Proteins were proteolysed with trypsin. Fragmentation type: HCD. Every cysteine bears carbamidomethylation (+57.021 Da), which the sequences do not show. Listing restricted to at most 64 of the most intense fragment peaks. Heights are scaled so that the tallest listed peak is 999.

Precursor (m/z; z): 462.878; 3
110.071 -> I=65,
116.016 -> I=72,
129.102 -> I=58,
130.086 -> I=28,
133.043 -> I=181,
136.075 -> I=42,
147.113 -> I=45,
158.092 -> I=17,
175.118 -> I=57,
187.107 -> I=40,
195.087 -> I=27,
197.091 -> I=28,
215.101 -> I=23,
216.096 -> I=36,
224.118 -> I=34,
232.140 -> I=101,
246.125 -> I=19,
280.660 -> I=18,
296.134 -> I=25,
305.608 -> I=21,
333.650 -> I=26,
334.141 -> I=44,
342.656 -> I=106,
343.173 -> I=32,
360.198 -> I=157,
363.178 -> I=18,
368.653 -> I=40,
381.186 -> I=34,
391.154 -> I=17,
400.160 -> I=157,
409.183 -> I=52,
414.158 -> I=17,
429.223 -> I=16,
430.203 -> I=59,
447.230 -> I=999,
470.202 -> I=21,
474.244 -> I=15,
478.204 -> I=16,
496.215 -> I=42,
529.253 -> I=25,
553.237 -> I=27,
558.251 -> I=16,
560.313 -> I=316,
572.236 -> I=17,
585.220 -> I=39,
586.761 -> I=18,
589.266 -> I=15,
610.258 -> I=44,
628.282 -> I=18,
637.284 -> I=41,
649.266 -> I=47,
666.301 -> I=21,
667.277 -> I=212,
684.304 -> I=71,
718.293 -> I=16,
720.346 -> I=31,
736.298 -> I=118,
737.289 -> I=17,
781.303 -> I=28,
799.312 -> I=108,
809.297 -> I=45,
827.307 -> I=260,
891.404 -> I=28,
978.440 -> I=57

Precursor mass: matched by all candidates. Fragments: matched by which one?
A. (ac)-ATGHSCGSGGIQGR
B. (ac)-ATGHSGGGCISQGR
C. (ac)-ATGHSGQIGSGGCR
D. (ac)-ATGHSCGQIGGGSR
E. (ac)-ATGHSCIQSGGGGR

Best fit: B

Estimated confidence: 0.99
Ion assignments:
110.071  immonium H
133.043  immonium C(cam)
158.092  y1-NH3+
175.118  y1+
187.107  a2+
195.087  GH internal
197.091  b2-H2O+
215.101  b2+
216.096  SQ internal
224.118  y4++
232.140  y2+
280.660  y5++
296.134  TGH internal
334.141  b8++
343.173  y3-NH3+
360.198  y3+
381.186  a4+
409.183  b4+
414.158  b9++
429.223  y4-H2O+
430.203  y4-NH3+
447.230  y4+
478.204  b5-H2O+
496.215  b5+
553.237  b6+
558.251  y11++
560.313  y5+
586.761  y12++
610.258  b7+
628.282  y13-H2O++
637.284  y13++
649.266  b8-H2O+
667.277  b8+
720.346  y6+
799.312  a9+
809.297  b9-H2O+
827.307  b9+
891.404  y9+
978.440  y10+